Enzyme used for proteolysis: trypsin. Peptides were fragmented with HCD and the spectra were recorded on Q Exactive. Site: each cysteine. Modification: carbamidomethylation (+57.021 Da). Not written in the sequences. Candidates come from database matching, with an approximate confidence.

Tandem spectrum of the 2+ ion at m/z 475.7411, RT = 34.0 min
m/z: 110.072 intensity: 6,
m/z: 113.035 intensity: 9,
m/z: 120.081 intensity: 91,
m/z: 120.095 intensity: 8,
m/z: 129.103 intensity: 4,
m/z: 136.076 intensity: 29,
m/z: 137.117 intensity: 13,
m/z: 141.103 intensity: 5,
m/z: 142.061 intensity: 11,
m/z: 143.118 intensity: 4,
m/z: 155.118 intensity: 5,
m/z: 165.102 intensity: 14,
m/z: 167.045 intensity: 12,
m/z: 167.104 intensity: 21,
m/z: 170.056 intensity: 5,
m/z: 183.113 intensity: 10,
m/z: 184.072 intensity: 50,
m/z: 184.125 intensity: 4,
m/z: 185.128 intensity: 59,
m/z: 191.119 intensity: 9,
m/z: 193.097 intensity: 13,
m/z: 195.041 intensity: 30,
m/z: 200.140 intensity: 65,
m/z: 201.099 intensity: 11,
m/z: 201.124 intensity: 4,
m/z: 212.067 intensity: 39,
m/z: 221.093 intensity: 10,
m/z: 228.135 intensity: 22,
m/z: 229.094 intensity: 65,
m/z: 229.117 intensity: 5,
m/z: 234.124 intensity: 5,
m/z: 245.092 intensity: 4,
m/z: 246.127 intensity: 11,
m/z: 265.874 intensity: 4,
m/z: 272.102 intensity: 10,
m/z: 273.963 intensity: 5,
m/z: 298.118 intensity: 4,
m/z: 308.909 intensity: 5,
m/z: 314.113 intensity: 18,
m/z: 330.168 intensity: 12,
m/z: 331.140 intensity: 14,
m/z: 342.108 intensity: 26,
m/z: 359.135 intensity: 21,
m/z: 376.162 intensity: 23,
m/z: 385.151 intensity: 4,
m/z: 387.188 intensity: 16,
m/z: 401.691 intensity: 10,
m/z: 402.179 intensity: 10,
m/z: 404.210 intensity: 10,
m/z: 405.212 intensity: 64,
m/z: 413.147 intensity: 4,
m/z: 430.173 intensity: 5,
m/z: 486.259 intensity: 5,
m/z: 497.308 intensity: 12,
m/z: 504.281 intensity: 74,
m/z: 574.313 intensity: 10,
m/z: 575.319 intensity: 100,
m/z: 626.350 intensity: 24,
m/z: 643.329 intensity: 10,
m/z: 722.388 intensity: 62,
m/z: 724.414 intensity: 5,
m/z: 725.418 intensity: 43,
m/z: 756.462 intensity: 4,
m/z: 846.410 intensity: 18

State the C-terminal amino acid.
The residue is arginine (R).

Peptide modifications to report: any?
Reportable modification: yes; a heavy SILAC label on R8.

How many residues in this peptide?
It has 8 residues.

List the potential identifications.
NNFAVGYR[+10.0083] (0.99)

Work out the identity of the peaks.
120.081 = imm(F), 136.076 = imm(Y), 185.128 = y1, 193.097 = internal GY-28, 201.099 = a2, 212.067 = b2-17, 221.093 = internal GY, 228.135 = internal AVG, 229.094 = b2, 359.135 = b3-17, 376.162 = b3, 405.212 = y3, 430.173 = b4-17, 504.281 = y4, 575.319 = y5, 722.388 = y6

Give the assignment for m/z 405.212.
m/z 405.212: y3, the last 3 residues (GYR), charge 1+.